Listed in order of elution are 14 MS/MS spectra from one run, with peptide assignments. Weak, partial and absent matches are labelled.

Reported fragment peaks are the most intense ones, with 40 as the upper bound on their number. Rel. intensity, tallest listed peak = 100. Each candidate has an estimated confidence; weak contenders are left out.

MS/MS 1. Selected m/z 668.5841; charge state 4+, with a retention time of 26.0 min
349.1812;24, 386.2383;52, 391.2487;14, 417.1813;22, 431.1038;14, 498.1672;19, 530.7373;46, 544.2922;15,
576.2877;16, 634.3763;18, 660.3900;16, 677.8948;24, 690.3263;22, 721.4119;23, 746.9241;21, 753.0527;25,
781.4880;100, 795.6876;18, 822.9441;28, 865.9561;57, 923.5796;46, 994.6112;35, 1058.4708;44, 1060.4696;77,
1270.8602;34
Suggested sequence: AEDTPPATASSDSSSTTAAAAPAKVPAAK
Assignment confidence: 90%
Monoisotopic mass: 2670.2984 Da
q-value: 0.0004
Termini: one end was not made by the enzyme
What each peak is: 781.4880 -> y8, 865.9561 -> y19^2, 386.2383 -> y4, 923.5796 -> y10, 994.6112 -> y11, 677.8948 -> y15^2, 721.4119 -> y16^2, 634.3763 -> y14^2, 391.2487 -> y8^2

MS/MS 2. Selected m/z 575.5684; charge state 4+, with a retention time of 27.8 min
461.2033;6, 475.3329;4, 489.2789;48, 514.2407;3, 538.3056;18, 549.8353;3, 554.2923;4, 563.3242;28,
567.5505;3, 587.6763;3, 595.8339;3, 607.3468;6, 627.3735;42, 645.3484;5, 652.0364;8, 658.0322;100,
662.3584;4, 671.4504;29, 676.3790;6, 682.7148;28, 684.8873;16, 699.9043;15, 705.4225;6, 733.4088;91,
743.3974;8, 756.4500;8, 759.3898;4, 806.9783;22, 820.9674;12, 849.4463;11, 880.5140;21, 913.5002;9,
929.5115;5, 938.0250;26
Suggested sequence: GQAAPDFTLK[+57.0215]DQNGKPVSLKK
Assignment confidence: 70%
What each peak is: 658.0322 -> y17^3, 671.4504 -> y6, 938.0250 -> y16^2, 806.9783 -> y14^2, 880.5140 -> y15^2, 699.9043 -> y12^2, 756.4500 -> y13^2, 607.3468 -> y11^2, 461.2033 -> internal PDFT, 929.5115 -> y16-NH3^2, 475.3329 -> y4, 549.8353 -> y10^2

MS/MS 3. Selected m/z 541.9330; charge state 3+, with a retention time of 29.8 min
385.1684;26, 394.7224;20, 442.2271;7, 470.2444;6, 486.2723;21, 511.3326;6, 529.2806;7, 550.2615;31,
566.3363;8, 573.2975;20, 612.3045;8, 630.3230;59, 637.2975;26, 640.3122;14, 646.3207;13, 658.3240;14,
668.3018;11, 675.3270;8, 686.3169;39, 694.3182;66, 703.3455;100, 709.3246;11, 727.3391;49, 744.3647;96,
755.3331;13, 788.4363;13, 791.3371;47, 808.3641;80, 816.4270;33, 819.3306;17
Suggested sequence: unidentified

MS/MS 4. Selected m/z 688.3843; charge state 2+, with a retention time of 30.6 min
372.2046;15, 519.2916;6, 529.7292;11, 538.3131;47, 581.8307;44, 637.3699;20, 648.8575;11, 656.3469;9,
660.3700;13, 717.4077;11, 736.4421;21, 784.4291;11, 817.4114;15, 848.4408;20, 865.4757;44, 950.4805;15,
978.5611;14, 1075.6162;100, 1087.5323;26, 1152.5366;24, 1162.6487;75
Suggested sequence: NVSPIEVK[+57.0215]FTGK
Assignment confidence: 65%
Other possibilities: NVSPIEVKFTGK[+57.0215] (5%)
What each peak is for the leading candidate: 1075.6162 -> y9, 1162.6487 -> y10, 538.3131 -> y9^2, 865.4757 -> y7, 581.8307 -> y10^2, 736.4421 -> y6, 637.3699 -> y5, 848.4408 -> y7-NH3, 978.5611 -> y8

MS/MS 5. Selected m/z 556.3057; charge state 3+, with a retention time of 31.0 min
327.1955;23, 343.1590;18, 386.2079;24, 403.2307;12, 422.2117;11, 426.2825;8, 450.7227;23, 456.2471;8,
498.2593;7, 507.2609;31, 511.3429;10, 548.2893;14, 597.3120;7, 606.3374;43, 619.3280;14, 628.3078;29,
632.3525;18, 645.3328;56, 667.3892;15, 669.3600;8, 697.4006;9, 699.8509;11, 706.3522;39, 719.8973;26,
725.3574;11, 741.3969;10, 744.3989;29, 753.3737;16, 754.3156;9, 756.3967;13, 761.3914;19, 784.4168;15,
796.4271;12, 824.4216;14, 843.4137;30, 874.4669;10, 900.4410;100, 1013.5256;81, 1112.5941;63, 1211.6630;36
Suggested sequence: VENIVVIGHSAC[+71.0371]GGIK
Assignment confidence: 70%
What each peak is: 900.4410 -> y9, 1013.5256 -> y10, 1112.5941 -> y11, 606.3374 -> y12^2, 706.3522 -> y7, 1211.6630 -> y12, 507.2609 -> y10^2, 843.4137 -> y8, 719.8973 -> y14^2, 450.7227 -> y9^2, 343.1590 -> b3, 784.4168 -> y15^2, 548.2893 -> y5, 619.3280 -> y6, 422.2117 -> y8^2, 456.2471 -> b4, 498.2593 -> y10-H2O^2

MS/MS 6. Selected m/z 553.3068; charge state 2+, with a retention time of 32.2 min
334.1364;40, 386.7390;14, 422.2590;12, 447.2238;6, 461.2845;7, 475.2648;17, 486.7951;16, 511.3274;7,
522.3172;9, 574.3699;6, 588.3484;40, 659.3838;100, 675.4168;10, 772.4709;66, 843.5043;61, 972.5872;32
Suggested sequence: DFALALK[+57.0215]DR
Assignment confidence: 70%
What each peak is: 659.3838 -> y5, 772.4709 -> y6, 843.5043 -> y7, 588.3484 -> y4, 334.1364 -> b3, 475.2648 -> y3, 386.7390 -> y6^2, 422.2590 -> y7^2, 447.2238 -> b4

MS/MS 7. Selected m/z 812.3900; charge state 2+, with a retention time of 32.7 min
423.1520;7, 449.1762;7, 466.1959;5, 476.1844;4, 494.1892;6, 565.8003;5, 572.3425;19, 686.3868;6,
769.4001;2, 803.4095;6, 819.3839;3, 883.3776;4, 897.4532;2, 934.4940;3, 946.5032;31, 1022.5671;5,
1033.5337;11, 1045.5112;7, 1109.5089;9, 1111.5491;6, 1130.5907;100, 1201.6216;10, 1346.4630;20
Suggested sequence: YGSDAPSPYNPLQSK
Assignment confidence: 90%
Monoisotopic mass: 1622.7577 Da
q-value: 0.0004
Termini: one end was not made by the enzyme
What each peak is: 1130.5907 -> y10, 946.5032 -> y8, 572.3425 -> y5, 1033.5337 -> y9, 1201.6216 -> y11, 423.1520 -> b4, 686.3868 -> y6, 494.1892 -> b5, 565.8003 -> y10^2, 466.1959 -> a5, 476.1844 -> b5-H2O

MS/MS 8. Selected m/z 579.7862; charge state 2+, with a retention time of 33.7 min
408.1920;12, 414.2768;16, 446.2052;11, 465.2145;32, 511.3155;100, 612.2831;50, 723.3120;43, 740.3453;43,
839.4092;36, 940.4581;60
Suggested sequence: AFTVQFGSC[+71.0371]K
Assignment confidence: 75%
What each peak is: 940.4581 -> y8, 612.2831 -> y5, 740.3453 -> y6, 723.3120 -> y6-NH3, 839.4092 -> y7, 465.2145 -> y4, 408.1920 -> y3

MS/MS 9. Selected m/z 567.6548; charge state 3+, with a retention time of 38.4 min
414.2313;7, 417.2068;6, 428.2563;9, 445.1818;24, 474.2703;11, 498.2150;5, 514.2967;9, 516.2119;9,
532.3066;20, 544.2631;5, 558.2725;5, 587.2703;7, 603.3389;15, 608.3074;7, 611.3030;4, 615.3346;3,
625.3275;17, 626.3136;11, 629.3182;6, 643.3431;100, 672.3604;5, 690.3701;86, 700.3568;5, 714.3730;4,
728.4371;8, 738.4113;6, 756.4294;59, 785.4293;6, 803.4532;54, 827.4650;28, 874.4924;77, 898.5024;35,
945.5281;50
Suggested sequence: KALDSQIAALSEDIVK
Assignment confidence: 90%
Monoisotopic mass: 1699.9356 Da
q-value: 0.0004
Termini: one end was not made by the enzyme
What each peak is: 643.3431 -> b6, 690.3701 -> y6, 874.4924 -> y8, 756.4294 -> b7, 803.4532 -> y7, 945.5281 -> y9, 898.5024 -> b9, 827.4650 -> b8, 625.3275 -> b6-H2O, 603.3389 -> y5, 626.3136 -> b6-NH3, 428.2563 -> b4, 728.4371 -> a7, 738.4113 -> b7-H2O, 672.3604 -> y6-H2O

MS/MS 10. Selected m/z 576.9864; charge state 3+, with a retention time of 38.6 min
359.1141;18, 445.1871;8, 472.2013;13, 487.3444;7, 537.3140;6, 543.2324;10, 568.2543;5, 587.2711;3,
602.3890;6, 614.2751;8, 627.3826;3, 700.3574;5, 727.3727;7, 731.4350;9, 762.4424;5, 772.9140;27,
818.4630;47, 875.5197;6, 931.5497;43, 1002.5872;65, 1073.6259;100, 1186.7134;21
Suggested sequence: ALDS[+27.9949]QIAALSEDIVKK
Assignment confidence: 85%
Monoisotopic mass: 1727.9305 Da
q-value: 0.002
What each peak is: 1073.6259 -> y10, 1002.5872 -> y9, 818.4630 -> y7, 931.5497 -> y8, 772.9140 -> y14^2, 1186.7134 -> y11, 731.4350 -> y6, 727.3727 -> b7, 602.3890 -> y5, 537.3140 -> y10^2

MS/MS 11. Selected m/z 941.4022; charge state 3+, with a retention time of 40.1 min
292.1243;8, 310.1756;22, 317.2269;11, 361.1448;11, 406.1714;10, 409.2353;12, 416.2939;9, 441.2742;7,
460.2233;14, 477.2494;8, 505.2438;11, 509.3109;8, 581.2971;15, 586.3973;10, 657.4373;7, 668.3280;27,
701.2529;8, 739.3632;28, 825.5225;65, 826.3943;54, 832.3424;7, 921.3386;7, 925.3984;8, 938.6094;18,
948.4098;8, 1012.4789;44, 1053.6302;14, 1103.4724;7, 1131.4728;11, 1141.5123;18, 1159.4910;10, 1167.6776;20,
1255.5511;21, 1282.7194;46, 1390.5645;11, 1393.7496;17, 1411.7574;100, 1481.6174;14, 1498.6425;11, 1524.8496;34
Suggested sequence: YGANVDGYSPIYNENEWSASGDVYK with an aluminium ion in place of three protons (+23.958 Da) (unlocalised)
Assignment confidence: 90%
What each peak is: 826.3943 -> y8, 1012.4789 -> y9, 739.3632 -> y7, 668.3280 -> y6, 310.1756 -> y2, 1255.5511 -> y11, 1141.5123 -> y10, 581.2971 -> y5, 1481.6174 -> y13-NH3, 505.2438 -> b5, 1498.6425 -> y13, 1159.4910 -> y20^2, 406.1714 -> b4, 292.1243 -> b3, 477.2494 -> a5, 701.2529 -> b7

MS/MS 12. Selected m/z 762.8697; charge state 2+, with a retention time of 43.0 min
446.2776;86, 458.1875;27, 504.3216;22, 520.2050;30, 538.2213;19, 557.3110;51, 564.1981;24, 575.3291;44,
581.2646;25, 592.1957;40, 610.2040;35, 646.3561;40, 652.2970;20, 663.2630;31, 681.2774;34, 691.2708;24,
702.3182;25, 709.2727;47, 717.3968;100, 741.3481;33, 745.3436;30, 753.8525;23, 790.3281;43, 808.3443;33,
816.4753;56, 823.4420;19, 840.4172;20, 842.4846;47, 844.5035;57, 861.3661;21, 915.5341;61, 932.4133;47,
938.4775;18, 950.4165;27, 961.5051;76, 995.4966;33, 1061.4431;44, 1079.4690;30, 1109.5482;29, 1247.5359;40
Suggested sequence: DALGNDVVAAEWLK and an aluminium ion in place of three protons (+23.958 Da), position not fixed by the fragments
Assignment confidence: 40%
What each peak is: 717.3968 -> y6, 446.2776 -> y3, 915.5341 -> y8, 816.4753 -> y7, 557.3110 -> y4-H2O, 709.2727 -> b7, 932.4133 -> b10-H2O, 575.3291 -> y4, 1061.4431 -> b11-H2O, 790.3281 -> b8-H2O, 592.1957 -> b6-H2O, 646.3561 -> y5, 1247.5359 -> b12-H2O, 610.2040 -> b6, 681.2774 -> a7, 808.3443 -> b8, 1079.4690 -> b11, 950.4165 -> b10, 691.2708 -> b7-H2O, 753.8525 -> p-H2O^2, 861.3661 -> b9-H2O

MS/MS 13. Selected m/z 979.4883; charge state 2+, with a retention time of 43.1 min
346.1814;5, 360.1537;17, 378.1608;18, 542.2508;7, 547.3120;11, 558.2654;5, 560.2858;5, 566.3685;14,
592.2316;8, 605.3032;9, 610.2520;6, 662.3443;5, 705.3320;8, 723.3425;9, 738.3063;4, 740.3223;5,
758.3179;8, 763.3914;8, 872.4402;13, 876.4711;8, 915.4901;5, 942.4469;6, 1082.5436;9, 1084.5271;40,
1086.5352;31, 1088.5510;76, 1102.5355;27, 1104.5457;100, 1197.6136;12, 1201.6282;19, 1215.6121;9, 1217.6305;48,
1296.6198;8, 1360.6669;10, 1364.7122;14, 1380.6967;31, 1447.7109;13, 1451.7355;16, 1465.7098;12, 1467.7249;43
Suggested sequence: FETLSYLP[+15.9949]DLTDSELAK
Assignment confidence: 75%
What each peak is: 1104.5457 -> y10, 1217.6305 -> y11, 1467.7249 -> y13, 1380.6967 -> y12, 1086.5352 -> y10-H2O, 360.1537 -> b3-H2O, 547.3120 -> y5, 723.3425 -> b6-H2O, 763.3914 -> y7, 876.4711 -> y8, 662.3443 -> y6

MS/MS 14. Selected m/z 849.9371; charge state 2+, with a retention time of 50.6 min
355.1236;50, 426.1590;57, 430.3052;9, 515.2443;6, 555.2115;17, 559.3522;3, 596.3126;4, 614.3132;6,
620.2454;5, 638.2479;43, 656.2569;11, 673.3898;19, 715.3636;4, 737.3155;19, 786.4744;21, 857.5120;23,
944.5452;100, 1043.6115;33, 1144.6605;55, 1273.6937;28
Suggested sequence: [+27.9949]-YYAETVSALNEVLAK
Assignment confidence: 90%
Monoisotopic mass: 1697.8512 Da
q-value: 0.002
What each peak is: 944.5452 -> y9, 1144.6605 -> y11, 638.2479 -> b5-H2O, 1043.6115 -> y10, 1273.6937 -> y12, 857.5120 -> y8, 786.4744 -> y7, 737.3155 -> b6-H2O, 673.3898 -> y6, 555.2115 -> b4, 656.2569 -> b5, 430.3052 -> y4, 559.3522 -> y5

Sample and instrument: Material from Arabidopsis thaliana was analysed. Sample details: strain: Col-0; time: 2.5 weeks growth; medium: soil, 16 hour photoperiod. Digestion: trypsin. Spectrometer: Q Exactive.